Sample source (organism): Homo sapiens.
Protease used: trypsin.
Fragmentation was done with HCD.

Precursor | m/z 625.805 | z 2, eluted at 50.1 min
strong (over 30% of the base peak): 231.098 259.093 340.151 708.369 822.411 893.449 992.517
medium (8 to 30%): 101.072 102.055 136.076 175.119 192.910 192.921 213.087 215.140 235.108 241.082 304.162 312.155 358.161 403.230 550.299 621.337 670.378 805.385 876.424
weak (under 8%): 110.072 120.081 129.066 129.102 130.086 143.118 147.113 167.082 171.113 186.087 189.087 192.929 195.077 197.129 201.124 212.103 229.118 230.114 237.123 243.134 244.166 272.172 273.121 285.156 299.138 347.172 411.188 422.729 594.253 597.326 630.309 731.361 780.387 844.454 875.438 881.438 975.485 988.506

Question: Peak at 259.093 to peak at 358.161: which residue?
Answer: Observed 99.068, residue mass 99.068, matched to valine (V).

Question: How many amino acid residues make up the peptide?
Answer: Number of residues: 11.

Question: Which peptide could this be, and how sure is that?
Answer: EQ[+0.9840]VANSAFVER
Est. probability: 99%
Other possibilities: none

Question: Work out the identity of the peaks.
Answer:
175.119: y1+
304.162: y2+
403.230: y3+
550.299: y4+
621.337: y5+
708.369: y6+
822.411: y7+
893.449: y8+
992.517: y9+
259.093: b2+
358.161: b3+
805.385: y7-NH3+
875.438: y8-H2O+
876.424: y8-NH3+
975.485: y9-NH3+
241.082: b2-H2O+
340.151: b3-H2O+
411.188: b4-H2O+
102.055: a1+
231.098: a2+
143.118: int VA-CO
171.113: int VA
186.087: int AN
201.124: int Q[+0.9840]V-CO
229.118: int Q[+0.9840]V
273.121: int ANS
285.156: int VAN
120.081: imm. F

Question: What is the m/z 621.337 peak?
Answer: Identity of m/z 621.337: y5+ - the last 5 residues (AFVER), charge 1+.

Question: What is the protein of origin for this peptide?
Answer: Heat shock protein HSP 90-beta (HSP90AB1, P08238), residues 492 to 502; the same sequence is also encoded elsewhere (other genes: 1).